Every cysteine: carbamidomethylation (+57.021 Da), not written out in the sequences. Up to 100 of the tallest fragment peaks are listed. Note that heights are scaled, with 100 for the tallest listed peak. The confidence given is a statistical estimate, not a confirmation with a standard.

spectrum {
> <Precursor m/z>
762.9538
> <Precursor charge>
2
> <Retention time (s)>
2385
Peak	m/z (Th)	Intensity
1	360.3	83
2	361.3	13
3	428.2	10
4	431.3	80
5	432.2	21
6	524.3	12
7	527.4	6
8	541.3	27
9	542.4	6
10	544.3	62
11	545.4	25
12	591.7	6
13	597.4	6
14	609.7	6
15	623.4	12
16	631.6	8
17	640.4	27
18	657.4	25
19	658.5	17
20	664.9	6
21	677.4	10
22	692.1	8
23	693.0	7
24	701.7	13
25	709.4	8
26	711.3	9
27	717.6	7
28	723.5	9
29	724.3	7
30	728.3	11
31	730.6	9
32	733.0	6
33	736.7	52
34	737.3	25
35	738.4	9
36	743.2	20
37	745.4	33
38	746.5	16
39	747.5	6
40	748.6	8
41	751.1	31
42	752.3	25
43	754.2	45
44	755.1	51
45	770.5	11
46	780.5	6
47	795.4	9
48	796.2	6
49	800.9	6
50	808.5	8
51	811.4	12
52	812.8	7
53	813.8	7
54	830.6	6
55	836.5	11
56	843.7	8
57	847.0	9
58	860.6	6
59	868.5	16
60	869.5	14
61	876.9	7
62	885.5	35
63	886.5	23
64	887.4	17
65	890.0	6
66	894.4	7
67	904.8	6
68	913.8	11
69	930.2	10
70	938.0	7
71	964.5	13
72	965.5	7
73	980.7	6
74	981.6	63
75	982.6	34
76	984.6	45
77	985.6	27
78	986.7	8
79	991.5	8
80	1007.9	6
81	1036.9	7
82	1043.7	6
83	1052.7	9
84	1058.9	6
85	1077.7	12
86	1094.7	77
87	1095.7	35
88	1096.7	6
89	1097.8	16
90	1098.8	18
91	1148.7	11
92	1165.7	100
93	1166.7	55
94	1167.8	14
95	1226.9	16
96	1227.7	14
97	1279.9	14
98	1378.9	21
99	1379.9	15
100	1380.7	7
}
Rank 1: ANIEIVDLIIANVK (confidence 0.99)
Mods: none; Molecular formula: C69H121N17O21; Mass error: +0.5 ppm; Explained intensity: 61%; Bonds covered: 10 of 13; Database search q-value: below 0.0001; Neutral mass: 1523.893 Da
Identified fragments: y3 = 360.3, y4 = 431.3, y5 = 544.3, y6 = 657.4, y7 = 770.5, y8 = 885.5, y9 = 984.6, y10 = 1097.8, y11 = 1226.9, b4 = 428.2, b5 = 541.3, b6 = 640.4, b8 = 868.5, b9 = 981.6, b10 = 1094.7, b11 = 1165.7, b13 = 1378.9, y5-17 = 527.4, b5-17 = 524.3, b6-17 = 623.4, b7-18 = 737.3, b9-17 = 964.5, b10-17 = 1077.7, b11-17 = 1148.7, precursor-18^2 = 754.2, y3 iso1 = 361.3, y4 iso1 = 432.2, b5 iso1 = 542.4, y5 iso1 = 545.4, y8 iso1 = 886.5, b9-17 iso1 = 965.5, b9 iso1 = 982.6, y9 iso1 = 985.6, b10 iso1 = 1095.7, b11 iso1 = 1166.7, b13 iso1 = 1379.9

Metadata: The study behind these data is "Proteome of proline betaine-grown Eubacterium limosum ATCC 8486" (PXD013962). The sample was obtained from Eubacterium limosum. Sample conditions: strain: ATCC 8486; material: cells; medium: defined medium with 50 mM proline betaine; treatment: growth substrate proline betaine. The protease used was trypsin. Instrument = Orbitrap Fusion. Low-resolution MS/MS; allow 0.5 m/z on fragment masses.